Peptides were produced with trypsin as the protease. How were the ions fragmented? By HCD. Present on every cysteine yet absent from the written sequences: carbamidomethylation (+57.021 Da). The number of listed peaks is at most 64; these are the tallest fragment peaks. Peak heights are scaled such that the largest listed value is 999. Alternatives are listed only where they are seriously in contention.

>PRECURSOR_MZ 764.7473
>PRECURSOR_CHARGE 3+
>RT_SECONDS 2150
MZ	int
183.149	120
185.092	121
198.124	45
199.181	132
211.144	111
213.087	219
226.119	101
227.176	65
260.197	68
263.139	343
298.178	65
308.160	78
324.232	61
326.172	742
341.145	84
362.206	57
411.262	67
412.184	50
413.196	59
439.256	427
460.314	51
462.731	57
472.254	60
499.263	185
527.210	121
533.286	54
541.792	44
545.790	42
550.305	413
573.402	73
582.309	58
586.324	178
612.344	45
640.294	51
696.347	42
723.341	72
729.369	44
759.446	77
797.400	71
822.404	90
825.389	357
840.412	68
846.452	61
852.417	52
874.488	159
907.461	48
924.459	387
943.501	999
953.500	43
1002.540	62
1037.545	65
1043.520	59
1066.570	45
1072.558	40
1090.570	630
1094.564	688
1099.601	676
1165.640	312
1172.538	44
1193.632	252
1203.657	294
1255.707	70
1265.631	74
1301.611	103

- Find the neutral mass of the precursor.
  Computed: 2291.220 Da. Method: (m/z − 1.00728) × 3.

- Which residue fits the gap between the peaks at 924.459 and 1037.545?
  The spacing of 113.086 matches leucine or isoleucine (L/I), whose residue mass is 113.084.

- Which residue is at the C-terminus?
  The residue is lysine (K).

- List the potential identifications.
  RVNYYEVLGVPQDADLTVIK - very high, 99%

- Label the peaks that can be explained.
  1094.564 b(9), 1099.601 y(10), 550.305 y(10)++, 924.459 b(7), 825.389 b(6), 1165.640 a(10), 1193.632 b(10), 874.488 y(8), 527.210 PQDAD internal, 341.145 PQD internal, 573.402 y(5), 797.400 a(6), 260.197 y(2), 1037.545 b(8), 1002.540 y(9), 413.196 b(6)++, 462.731 b(7)++, 533.286 b(4), 640.294 PQDADL internal, 460.314 y(4), 412.184 PQDA internal, 1066.570 a(9), 541.792 y(10)-NH3++, 953.500 y(17)-NH3++, 696.347 b(5)